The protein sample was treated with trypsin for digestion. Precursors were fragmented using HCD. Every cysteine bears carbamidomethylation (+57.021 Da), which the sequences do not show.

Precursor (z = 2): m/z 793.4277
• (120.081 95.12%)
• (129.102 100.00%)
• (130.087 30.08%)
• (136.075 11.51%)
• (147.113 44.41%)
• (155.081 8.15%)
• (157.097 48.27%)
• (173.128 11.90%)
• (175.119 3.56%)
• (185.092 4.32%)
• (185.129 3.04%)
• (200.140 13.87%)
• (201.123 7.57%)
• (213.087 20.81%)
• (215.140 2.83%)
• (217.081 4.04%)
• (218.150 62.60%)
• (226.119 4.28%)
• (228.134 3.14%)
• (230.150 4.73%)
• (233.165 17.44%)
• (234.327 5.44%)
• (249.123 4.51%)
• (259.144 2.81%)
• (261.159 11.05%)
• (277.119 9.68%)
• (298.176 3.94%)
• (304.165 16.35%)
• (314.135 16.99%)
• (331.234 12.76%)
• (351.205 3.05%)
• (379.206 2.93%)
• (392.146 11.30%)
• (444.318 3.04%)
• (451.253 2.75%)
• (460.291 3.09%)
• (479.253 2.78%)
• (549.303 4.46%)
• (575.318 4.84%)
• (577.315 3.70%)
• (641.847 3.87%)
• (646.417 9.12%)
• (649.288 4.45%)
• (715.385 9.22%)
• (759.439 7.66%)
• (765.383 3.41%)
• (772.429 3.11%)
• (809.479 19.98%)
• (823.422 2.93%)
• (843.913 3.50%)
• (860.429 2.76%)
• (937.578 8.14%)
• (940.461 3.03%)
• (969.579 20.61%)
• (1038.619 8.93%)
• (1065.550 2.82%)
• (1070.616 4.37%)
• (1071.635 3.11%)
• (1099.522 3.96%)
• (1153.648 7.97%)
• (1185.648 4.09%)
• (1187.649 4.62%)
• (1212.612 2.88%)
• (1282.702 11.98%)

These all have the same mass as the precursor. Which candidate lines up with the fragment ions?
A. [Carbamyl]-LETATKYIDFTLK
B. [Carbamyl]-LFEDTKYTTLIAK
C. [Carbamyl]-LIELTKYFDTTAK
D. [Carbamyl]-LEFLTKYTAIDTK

Choice B ([Carbamyl]-LFEDTKYTTLIAK).

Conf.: very strong, 99%
Annotation:
a1 129.102
F immonium 120.081
y2 218.150
b1 157.097
y1 147.113
y1-NH3 130.087
y7 809.479
b2 304.165
y2-H2O 200.140
y3 331.234
y11 1282.702
Y immonium 136.075
FED internal 392.146
FE internal 277.119
y12^2+ 715.385
y6 646.417
y9 1038.619
y8 937.578
y10 1153.648
y2-NH3 201.123
TK internal 230.150
FE-CO internal 249.123
b5 649.288
DT internal 217.081
y11^2+ 641.847
y8-H2O^2+ 460.291
IA internal 185.129
y4 444.318
TL internal 215.140
YTTL internal 479.253